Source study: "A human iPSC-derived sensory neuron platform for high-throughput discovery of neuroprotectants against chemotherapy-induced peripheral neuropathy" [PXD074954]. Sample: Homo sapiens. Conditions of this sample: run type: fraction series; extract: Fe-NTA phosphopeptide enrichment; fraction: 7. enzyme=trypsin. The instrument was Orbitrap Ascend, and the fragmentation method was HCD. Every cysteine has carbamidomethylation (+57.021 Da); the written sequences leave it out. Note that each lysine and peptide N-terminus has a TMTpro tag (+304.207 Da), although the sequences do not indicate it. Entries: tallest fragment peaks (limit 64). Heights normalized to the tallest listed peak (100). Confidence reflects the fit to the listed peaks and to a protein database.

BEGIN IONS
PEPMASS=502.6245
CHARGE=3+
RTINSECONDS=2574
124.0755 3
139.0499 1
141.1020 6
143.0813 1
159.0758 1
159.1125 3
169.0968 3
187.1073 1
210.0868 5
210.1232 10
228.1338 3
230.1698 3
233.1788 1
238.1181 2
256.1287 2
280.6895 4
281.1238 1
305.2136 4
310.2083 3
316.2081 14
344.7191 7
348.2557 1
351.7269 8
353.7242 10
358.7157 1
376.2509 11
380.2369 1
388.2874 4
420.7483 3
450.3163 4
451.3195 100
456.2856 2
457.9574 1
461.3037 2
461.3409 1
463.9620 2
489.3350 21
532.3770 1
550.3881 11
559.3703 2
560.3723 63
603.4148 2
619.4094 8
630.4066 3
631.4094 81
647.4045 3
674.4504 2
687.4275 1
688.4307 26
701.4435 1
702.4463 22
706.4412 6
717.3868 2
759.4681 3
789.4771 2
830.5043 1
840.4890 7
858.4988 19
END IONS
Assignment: ALAAASS[+79.9663]VK
Posterior probability: 0.99
Formula: C51[13C]14H115N12[15N]4O21P
Mass error: +0.4 ppm
Explained intensity: 71%
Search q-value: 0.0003
Source protein: Serine/threonine-protein kinase DCLK2 (DCLK2, Q8N568)
Position in protein: 176-184
Residues the ladder does not order: none
Matched peaks: 143.0813 int(AA), 159.0758 int(AS), 305.2136 tag ion, 310.2083 y3-H3PO4++, 348.2557 a1, 353.7242 y4-H3PO4++, 376.2509 b1, 451.3195 y1, 461.3409 a2, 489.3350 b2, 532.3770 a3, 550.3881 y2, 560.3723 b3, 603.4148 a4, 619.4094 y3-H3PO4, 631.4094 b4, 674.4504 a5, 702.4463 b5, 706.4412 y4-H3PO4, 717.3868 y3, 789.4771 b6, 858.4988 b7-H3PO4